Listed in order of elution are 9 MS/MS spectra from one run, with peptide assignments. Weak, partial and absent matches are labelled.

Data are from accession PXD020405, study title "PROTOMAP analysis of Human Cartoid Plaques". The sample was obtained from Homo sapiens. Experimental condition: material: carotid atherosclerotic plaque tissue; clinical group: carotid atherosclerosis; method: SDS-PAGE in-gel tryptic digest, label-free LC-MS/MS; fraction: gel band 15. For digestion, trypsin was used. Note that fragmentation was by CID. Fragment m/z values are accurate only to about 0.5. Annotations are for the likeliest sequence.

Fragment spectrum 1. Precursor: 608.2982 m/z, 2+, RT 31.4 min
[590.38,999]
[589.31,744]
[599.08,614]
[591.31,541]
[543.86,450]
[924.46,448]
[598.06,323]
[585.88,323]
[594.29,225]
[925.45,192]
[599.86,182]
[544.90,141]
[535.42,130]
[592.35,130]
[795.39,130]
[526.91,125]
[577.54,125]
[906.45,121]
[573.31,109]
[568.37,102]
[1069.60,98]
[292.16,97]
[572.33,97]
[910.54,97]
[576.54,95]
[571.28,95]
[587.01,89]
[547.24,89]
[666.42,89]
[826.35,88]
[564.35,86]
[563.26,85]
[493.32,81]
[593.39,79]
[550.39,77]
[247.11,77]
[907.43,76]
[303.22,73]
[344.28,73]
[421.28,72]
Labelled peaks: y5 = 666.42; y6 +E = 795.39; y7 +E = 924.46; y8^2 +K = 526.91; b2 +YK = 292.16; b3 +E = 421.28; b4 +E = 550.39; b6 +FE = 826.35; b8 +KN(deam) = 1069.60; b8^2 = 535.42; y7-18 = 906.45; precursor-18^2 = 599.08; y7 M+1 = 925.45
Candidates:
1) YKEEFEKN(deam)K (confidence 0.95)

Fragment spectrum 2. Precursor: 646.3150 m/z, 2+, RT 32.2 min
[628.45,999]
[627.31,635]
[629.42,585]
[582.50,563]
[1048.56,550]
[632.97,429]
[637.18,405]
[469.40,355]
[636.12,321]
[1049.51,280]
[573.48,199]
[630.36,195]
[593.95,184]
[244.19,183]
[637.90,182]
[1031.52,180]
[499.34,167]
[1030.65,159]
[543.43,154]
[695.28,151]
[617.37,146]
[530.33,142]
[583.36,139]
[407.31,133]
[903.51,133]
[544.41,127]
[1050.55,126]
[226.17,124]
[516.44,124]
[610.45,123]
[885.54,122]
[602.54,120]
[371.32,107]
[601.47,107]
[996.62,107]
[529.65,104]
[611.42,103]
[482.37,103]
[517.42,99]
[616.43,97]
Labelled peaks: y2 +PK = 244.19; y3 +Y = 407.31; y7 = 903.51; y9^2 +PY = 582.50; b2 +KP = 226.17; b7 = 885.54; b8 +Y = 1048.56; b3-18 = 371.32; b8-18 = 1030.65; b8-17 = 1031.52; precursor-18^2 = 637.18; b8 M+1 = 1049.51
Candidates:
1) KPYC(pam)NAHYPK (confidence 0.70)

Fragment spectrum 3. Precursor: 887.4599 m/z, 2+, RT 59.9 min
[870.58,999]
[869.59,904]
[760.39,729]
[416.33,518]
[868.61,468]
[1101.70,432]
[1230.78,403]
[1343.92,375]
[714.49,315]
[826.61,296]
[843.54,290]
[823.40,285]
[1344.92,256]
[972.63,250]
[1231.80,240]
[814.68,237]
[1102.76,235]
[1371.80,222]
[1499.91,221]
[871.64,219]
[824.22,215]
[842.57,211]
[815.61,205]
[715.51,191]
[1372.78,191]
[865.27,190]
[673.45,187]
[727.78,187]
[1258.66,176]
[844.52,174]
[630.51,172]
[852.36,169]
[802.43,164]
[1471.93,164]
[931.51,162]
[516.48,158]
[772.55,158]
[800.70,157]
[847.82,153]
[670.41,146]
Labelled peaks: y4 = 516.48; y7 +QQA = 843.54; y8 +E = 972.63; y9 +E = 1101.70; y10 +E = 1230.78; y11 +L = 1343.92; y12 +Q = 1471.93; b5 = 673.45; b6 +E = 802.43; b7 +E = 931.51; b10 +QQA = 1258.66; b11 +L = 1371.80; b12 +Q = 1499.91; b13^2 +K = 814.68; y7-17 = 826.61; y7 M+1 = 844.52; y9 M+1 = 1102.76; y10 M+1 = 1231.80; y11 M+1 = 1344.92; b11 M+1 = 1372.78
Candidates:
1) C(cam)K(me)QLEEEQQALQKK (confidence 0.90)

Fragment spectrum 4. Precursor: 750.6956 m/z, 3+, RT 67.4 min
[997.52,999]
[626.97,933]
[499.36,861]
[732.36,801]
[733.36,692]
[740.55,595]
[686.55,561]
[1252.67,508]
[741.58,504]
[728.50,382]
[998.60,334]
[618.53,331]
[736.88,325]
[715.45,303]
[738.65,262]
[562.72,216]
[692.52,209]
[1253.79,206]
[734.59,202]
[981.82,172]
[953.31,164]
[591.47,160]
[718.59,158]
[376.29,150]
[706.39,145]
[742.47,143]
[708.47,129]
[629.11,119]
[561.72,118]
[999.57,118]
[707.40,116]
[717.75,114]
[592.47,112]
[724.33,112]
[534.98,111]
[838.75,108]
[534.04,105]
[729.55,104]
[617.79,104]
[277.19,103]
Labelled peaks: y6 = 740.55; y8 +PC(cam) = 997.52; y8^2 = 499.36; b6 = 728.50; b10^2 = 562.72; b11^2 +G = 591.47; b12 +A = 1252.67; b12^2 = 626.97; b12-18^2 = 617.79; b6 M+1 = 729.55; y8 M+1 = 998.60; b12 M+1 = 1253.79
Candidates:
1) RSVQQEPQNGGAPC(cam)PPLEER via the M+1 peak (confidence 0.90)

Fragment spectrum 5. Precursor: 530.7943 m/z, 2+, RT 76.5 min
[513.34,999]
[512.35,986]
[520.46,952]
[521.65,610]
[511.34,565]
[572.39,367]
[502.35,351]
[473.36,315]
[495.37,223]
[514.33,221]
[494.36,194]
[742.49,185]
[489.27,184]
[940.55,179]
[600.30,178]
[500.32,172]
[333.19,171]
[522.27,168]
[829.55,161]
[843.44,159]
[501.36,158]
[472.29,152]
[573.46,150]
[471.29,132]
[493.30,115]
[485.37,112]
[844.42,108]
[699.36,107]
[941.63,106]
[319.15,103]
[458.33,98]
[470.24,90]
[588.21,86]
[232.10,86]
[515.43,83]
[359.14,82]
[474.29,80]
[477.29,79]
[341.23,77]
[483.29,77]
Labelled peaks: y5 = 473.36; y6 +V = 572.39; y8 +GI = 742.49; y9 +S = 829.55; b2 +C(pam)G = 232.10; b3 +S = 319.15; b5 +GI = 489.27; b6 +V = 588.21; b5-18 = 471.29; y5 M+1 = 474.29; y6 M+1 = 573.46
Candidates:
1) C(pam)GSGIVGAVVK (confidence 0.40)

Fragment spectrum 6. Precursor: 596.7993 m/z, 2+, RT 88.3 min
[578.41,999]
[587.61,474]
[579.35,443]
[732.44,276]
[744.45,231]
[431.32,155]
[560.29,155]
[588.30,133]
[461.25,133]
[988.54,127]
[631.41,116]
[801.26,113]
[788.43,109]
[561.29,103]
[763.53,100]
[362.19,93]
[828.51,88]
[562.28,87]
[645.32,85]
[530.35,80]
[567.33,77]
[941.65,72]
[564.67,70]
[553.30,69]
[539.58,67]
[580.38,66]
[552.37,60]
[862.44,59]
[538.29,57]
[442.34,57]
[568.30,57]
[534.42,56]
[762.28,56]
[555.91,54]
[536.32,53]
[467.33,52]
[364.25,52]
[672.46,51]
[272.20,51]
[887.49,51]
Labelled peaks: y3 +QQR = 431.32; y4 +V = 530.35; y5 +T = 631.41; y6 +T = 732.44; b3 +(fo)-GEF = 362.19; b4 +V = 461.25; b7 +TTV = 762.28; b6-18 = 645.32; b7-18 = 744.45; a8 = 862.44; precursor-18^2 = 587.61
Candidates:
1) (fo)-GEFVTTVQQR (confidence 0.70)

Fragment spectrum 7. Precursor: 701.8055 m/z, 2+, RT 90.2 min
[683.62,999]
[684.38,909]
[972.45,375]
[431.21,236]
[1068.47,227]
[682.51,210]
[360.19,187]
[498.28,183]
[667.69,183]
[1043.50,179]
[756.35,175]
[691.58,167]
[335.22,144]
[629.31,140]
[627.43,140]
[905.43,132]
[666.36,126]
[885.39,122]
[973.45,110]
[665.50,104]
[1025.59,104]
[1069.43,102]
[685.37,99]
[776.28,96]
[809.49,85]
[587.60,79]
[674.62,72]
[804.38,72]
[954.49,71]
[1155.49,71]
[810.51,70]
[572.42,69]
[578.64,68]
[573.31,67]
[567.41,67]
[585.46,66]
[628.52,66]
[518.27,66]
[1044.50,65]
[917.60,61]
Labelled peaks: y3 +STK = 335.22; y4 +Y = 498.28; y5 +E = 627.43; y6 +E = 756.35; y7 +E = 885.39; y8 +S = 972.45; y9 +A = 1043.50; b3 +(fo)-SLM = 360.19; b4 +A = 431.21; b5 +S = 518.27; b7 +EE = 776.28; b8 +E = 905.43; b9 +Y = 1068.47; b10 +S = 1155.49; y8-18 = 954.49; b6-18 = 629.31; y5 M+1 = 628.52; y8 M+1 = 973.45; y9 M+1 = 1044.50; b9 M+1 = 1069.43
Candidates:
1) (fo)-SLMASEEEYSTK (confidence 0.85)

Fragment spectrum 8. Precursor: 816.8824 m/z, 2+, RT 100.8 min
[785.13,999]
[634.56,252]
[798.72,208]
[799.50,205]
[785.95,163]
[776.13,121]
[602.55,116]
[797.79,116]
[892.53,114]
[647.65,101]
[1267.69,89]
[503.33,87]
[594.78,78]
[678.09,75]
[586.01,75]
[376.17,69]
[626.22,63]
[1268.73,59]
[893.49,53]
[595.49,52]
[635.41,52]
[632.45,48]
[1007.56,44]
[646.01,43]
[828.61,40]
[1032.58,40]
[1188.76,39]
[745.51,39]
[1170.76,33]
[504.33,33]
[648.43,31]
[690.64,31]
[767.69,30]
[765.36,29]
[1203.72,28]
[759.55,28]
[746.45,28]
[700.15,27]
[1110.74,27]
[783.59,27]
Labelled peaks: y4 = 503.33; y5 +E = 632.45; y6 +L = 745.51; y7 +M(ox) = 892.53; y8 +D = 1007.56; y9 +Y = 1170.76; y9^2 = 586.01; y10 +P = 1267.69; y10^2 = 634.56; y11^2 +S = 678.09; y12^2 +Y = 759.55; b5 = 626.22; y7 M+1 = 893.49; y10 M+1 = 1268.73
Candidates:
1) (fo)-SYSPYDM(ox)LESIRK (confidence 0.75)
2) S(fo)YSPYDM(ox)LESIRK (confidence 0.10)
Positional isomers that this scan does not fully resolve.

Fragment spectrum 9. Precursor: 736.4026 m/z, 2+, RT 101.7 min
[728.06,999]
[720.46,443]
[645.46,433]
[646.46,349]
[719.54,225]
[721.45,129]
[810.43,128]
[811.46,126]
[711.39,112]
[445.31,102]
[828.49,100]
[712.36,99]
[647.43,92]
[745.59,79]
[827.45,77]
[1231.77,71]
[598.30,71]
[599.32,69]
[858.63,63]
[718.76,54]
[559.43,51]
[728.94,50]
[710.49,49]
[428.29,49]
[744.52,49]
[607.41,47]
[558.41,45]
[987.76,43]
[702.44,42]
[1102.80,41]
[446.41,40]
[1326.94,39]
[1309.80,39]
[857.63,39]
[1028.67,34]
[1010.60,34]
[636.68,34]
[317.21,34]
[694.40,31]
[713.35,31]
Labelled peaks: y2 +K(ac)K = 317.21; y3 +Q = 445.31; y4 +L = 558.41; y5 +S = 645.46; y6 +V = 744.52; y7 +L = 857.63; b7 = 827.45; y3-17 = 428.29; b5-17 = 598.30; b6-18 = 710.49; b6-17 = 711.39; b7-17 = 810.43; b9-17 = 1010.60; y3 M+1 = 446.41
Candidates:
1) QLEDELVSLQK(ac)K (confidence 0.80)
2) QLEDELVSLQKK(ac) (confidence 0.10)
Positional isomers that this scan does not fully resolve.